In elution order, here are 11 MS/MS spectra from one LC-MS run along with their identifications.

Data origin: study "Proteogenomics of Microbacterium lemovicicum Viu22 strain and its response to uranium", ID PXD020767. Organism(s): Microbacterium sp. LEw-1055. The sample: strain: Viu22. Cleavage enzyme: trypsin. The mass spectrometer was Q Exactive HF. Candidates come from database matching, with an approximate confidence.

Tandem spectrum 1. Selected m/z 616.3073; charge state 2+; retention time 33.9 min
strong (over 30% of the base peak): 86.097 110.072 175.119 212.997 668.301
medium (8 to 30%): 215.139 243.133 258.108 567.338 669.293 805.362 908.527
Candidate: EIALHGYESGR (0.90)
Modified residues: none | Theoretical neutral mass: 1230.5993 Da | Share of listed intensity explained: 77%
Peak annotations:
86.097: imm. L/I
110.072: imm. H
175.119: y1
215.139: a2
243.133: b2
668.301: y6
805.362: y7

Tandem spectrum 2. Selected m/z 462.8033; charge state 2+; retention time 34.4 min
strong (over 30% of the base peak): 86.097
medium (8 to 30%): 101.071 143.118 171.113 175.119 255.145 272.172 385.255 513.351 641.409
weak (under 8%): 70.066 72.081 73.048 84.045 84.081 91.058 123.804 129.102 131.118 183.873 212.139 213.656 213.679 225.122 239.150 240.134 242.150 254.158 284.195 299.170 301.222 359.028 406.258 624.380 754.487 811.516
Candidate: LGLQKLPR (0.99)
Modified residues: none | Theoretical neutral mass: 923.5916 Da | Share of listed intensity explained: 88%
Peak annotations:
70.066: imm. P
84.045: imm. Q-NH3
84.081: imm. K-NH3
86.097: imm. L/I
101.071: imm. Q
143.118: a2
171.113: b2
175.119: y1
242.150: internal LQ
255.145: y2-NH3
272.172: y2
284.195: b3
299.170: internal GLQ
385.255: y3
406.258: y7++
513.351: y4
624.380: y5-NH3
641.409: y5
754.487: y6
811.516: y7

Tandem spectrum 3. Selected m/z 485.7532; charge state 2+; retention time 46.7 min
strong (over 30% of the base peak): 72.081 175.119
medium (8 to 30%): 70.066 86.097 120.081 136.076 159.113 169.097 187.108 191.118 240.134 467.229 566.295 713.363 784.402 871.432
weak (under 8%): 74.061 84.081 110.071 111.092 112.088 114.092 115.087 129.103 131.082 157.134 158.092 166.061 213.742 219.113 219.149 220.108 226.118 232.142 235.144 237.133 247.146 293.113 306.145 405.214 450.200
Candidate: VSAFVYER (0.99)
Modified residues: none | Theoretical neutral mass: 969.4920 Da | Share of listed intensity explained: 80%
Peak annotations:
72.081: imm. V
112.088: imm. R-NH3
120.081: imm. F
136.076: imm. Y
158.092: y1-NH3
159.113: a2
169.097: b2-H2O
175.119: y1
187.108: b2
191.118: internal AF-CO
219.113: internal AF
219.149: internal FV-CO
240.134: b3-H2O
247.146: internal FV
293.113: internal YE
306.145: internal SAF
405.214: b4
450.200: y3-NH3
467.229: y3
566.295: y4
713.363: y5
784.402: y6
871.432: y7

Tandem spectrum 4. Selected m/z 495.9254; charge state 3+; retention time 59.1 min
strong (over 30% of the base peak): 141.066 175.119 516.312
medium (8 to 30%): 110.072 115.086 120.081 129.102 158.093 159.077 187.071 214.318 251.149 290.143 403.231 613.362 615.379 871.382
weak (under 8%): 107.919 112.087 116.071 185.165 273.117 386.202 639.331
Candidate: ADAEREAQVLLDR (0.99)
Modified residues: none | Theoretical neutral mass: 1484.7583 Da | Share of listed intensity explained: 62%
Peak annotations:
112.087: imm. R-NH3
158.093: y1-NH3
159.077: a2
175.119: y1
187.071: b2
273.117: y2-NH3
290.143: y2
386.202: y3-NH3
403.231: y3
516.312: y4
615.379: y5
871.382: b8

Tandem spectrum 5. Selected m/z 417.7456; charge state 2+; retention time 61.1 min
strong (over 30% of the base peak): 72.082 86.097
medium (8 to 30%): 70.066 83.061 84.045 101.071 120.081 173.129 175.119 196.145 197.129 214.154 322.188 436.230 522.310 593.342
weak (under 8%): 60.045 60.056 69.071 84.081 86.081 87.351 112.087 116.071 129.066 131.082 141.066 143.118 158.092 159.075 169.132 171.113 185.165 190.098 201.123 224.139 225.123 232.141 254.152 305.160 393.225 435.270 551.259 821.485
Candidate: QLASLFR (0.99)
Modified residues: none | Theoretical neutral mass: 833.4759 Da | Share of listed intensity explained: 61%
Peak annotations:
60.045: imm. S
84.045: imm. Q-NH3
86.097: imm. L/I
101.071: a1
112.087: imm. R-NH3
120.081: imm. F
131.082: internal AS-CO
141.066: internal AS-H2O
158.092: y1-NH3
159.075: internal AS
173.129: internal SL-CO
175.119: y1
201.123: internal SL
214.154: a2
224.139: b2-H2O
225.123: b2-NH3
305.160: y2-NH3
322.188: y2
435.270: y3
522.310: y4
593.342: y5

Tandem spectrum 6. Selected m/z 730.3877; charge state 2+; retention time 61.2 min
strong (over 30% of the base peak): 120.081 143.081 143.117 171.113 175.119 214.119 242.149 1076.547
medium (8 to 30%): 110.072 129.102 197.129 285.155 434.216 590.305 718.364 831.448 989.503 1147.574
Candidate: VAAAASSALQGVMQR (0.99)
Modified residues: none | Theoretical neutral mass: 1458.7613 Da | Share of listed intensity explained: 80%
Peak annotations:
143.081: internal AA
143.117: a2
171.113: b2
175.119: y1
214.119: internal AAA
242.149: b3
285.155: internal QGV
434.216: y3
590.305: y5
718.364: y6
831.448: y7
1076.547: y10
1147.574: y11

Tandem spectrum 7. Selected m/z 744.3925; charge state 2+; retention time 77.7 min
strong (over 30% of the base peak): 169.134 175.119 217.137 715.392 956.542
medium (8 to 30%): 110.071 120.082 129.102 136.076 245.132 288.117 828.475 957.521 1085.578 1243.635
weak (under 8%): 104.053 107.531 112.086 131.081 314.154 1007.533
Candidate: LMSAEGAIPLQAMR (0.90)
Modified residues: none | Theoretical neutral mass: 1486.7636 Da | Share of listed intensity explained: 70%
Peak annotations:
104.053: imm. M
112.086: imm. R-NH3
175.119: y1
217.137: a2
245.132: b2
288.117: internal SAE
314.154: b3-H2O
715.392: y6
828.475: y7
956.542: y9
1085.578: y10
1243.635: y12

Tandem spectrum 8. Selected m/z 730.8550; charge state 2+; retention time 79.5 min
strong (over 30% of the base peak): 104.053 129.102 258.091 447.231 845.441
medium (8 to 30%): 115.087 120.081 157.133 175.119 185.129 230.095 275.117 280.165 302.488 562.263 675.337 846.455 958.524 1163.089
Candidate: GGMPC[Carbamidomethyl]IGILDSGGAR (0.90)
Modified residues: carbamidomethylation on C5 | Theoretical neutral mass: 1459.6912 Da | Share of listed intensity explained: 63%
Peak annotations:
104.053: imm. M
175.119: y1
230.095: internal PC[Carbamidomethyl]-CO
258.091: internal PC[Carbamidomethyl]
447.231: y5
562.263: y6
675.337: y7
845.441: y9
958.524: y10

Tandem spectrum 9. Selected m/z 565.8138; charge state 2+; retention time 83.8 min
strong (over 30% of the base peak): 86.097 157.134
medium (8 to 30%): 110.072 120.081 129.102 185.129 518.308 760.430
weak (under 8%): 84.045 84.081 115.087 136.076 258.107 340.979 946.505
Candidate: LAADLEPFRV (0.90)
Modified residues: none | Theoretical neutral mass: 1129.6132 Da | Share of listed intensity explained: 84%
Peak annotations:
84.045: imm. E-H2O
86.097: imm. L/I
120.081: imm. F
157.134: a2
185.129: b2
258.107: internal AAD
518.308: y4
760.430: y6
946.505: y8

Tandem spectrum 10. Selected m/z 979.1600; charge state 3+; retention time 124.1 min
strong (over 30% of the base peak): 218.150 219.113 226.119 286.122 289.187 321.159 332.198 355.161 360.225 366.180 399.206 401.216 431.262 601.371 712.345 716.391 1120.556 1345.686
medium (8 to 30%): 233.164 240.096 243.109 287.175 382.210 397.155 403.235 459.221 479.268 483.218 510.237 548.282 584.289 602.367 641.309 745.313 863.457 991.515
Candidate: FAFLASLEPGMLGQGAPQEQFDGIAAAAK (0.90)
Modified residues: none | Theoretical neutral mass: 2934.4586 Da | Share of listed intensity explained: 79%
Peak annotations:
218.150: y2
219.113: b2
226.119: internal PQ
243.109: internal GQG
286.122: internal PGM
289.187: y3
332.198: internal AFL
355.161: internal PQE
360.225: y4
366.180: b3
399.206: internal PGML
403.235: internal AFLA
431.262: y5
479.268: b4
483.218: internal PQEQ
584.289: internal PGMLGQ
601.371: y7
716.391: y8
745.313: internal PQEQFD
863.457: y9
991.515: y10
1120.556: y11
1345.686: y13

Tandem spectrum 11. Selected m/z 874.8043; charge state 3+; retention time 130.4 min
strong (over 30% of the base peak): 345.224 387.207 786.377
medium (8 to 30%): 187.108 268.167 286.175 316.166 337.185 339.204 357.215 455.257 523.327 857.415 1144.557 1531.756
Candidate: SVVALAAAAGIPAPAFASSLAYYDGLR (0.90)
Modified residues: none | Theoretical neutral mass: 2621.3853 Da | Share of listed intensity explained: 81%
Peak annotations:
187.108: b2
268.167: b3-H2O
286.175: b3
316.166: internal PAF
337.185: internal PAPA
339.204: b4-H2O
345.224: y3
357.215: b4
523.327: b6-H2O
786.377: y6
857.415: y7
1144.557: y10